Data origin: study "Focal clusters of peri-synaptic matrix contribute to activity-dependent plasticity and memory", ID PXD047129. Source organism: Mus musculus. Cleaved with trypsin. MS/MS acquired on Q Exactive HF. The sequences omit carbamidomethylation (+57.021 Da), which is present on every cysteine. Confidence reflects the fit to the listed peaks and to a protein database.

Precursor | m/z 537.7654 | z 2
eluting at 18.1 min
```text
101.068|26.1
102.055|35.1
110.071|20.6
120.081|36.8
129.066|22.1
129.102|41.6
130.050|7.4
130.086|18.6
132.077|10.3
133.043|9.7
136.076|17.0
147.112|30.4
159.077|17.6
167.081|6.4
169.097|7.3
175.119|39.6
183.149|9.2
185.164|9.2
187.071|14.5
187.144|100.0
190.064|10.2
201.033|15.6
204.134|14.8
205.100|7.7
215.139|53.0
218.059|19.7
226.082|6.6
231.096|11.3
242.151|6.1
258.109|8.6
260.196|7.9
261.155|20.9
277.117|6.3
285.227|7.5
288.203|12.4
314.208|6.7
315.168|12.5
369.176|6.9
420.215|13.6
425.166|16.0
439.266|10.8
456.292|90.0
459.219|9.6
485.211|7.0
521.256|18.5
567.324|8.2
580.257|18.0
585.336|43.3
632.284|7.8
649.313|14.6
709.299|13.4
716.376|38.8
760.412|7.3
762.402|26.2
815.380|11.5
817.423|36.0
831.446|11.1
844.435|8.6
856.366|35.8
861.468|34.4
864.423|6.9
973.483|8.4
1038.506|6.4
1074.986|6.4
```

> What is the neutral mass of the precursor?
The expression (m/z − 1.00728) × 2 evaluates to 1073.516 Da.

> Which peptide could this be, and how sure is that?
AGETMEPALR
Conf.: firm, 99%
Next best: -

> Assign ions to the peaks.
102.055 imm E
129.066 b2
175.119 y1
258.109 b3
288.203 y2
439.266 y4-17
456.292 y4
567.324 y5-18
585.336 y5
716.376 y6
817.423 y7
Further peaks fit a co-eluting peptide: TLVLQTSEGK, 2+, precursor 538.30. Ions: y1 147.112, y2 204.134, b2 215.139, b3 314.208, y5 521.256, y6 649.313, y7 762.402, y8 861.468